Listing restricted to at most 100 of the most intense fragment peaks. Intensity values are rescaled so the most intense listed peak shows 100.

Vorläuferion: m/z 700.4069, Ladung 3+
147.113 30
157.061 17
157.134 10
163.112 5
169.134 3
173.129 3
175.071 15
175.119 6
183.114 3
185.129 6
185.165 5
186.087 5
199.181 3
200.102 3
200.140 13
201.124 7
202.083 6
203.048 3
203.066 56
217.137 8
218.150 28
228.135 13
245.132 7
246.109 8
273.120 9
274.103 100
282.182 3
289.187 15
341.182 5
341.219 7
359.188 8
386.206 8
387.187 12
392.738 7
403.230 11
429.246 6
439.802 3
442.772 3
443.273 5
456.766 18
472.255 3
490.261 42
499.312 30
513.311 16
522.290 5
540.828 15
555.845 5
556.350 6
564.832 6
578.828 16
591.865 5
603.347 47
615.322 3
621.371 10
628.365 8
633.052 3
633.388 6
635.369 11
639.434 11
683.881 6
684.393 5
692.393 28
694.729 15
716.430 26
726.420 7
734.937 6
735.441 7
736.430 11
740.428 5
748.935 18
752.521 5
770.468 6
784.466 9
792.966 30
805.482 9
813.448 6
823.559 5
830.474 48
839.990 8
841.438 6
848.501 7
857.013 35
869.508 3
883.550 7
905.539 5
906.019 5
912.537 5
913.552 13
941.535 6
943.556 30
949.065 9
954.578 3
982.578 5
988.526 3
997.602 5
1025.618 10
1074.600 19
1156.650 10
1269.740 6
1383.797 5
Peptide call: SDALKLRQIMLNLLSNAAK, very high, 99%
PTMs: none | Calculated mass: 2098.1932 Da | Backbone bonds with an ion: 17 of 18 | Neutral mass: 2098.199 Da
Fragment annotation: {"y(1)": 147.113, "y(2)": 218.150, "y(3)": 289.187, "y(4)": 403.230, "y(5)": 490.261, "y(6)": 603.347, "y(7)": 716.430, "y(8)": 830.474, "y(9)": 943.556, "y(10)": 1074.600, "y(13) 2+": 736.430, "y(14) 2+": 792.966, "y(15) 2+": 857.013, "y(16) 2+": 913.552, "y(17) 2+": 949.065, "y(17) 3+": 633.052, "b(2)": 203.066, "b(3)": 274.103, "b(4)": 387.187, "b(6)": 628.365, "b(7)": 784.466, "b(7) 2+": 392.738, "b(8) 2+": 456.766, "b(9)": 1025.618, "b(9) 2+": 513.311, "b(10)": 1156.650, "b(10) 2+": 578.828, "b(11)": 1269.740, "b(11) 2+": 635.369, "b(12) 2+": 692.393, "b(13) 2+": 748.935, "b(14) 2+": 805.482, "b(16) 2+": 906.019, "b(17) 2+": 941.535, "y(2)-H2O": 200.140, "y(2)-NH3": 201.124, "y(4)-NH3": 386.206, "y(5)-H2O": 472.255, "y(8)-NH3": 813.448, "y(15)-NH3 2+": 848.501, "b(12)-NH3 2+": 683.881, "b(13)-NH3 2+": 740.428, "b(15)-H2O 2+": 839.990, "a(2)": 175.071, "a(3)": 246.109, "prec-NH3 3+": 694.729, "AL-CO internal": 157.134, "AL internal": 185.129, "NA internal": 186.087, "SN internal": 202.083, "IM-CO internal": 217.137, "LN internal": 228.135, "IM internal": 245.132, "SNA internal": 273.120, "LNL internal": 341.219, "y(17) 3+ 13C": 633.388}

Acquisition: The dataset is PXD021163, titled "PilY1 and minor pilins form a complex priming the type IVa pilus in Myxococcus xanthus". The biological material was derived from Myxococcus xanthus DK 1622. Sample conditions: strain: DK1622 derivative. The protein sample was treated with trypsin for digestion. Analysis was carried out on Q Exactive.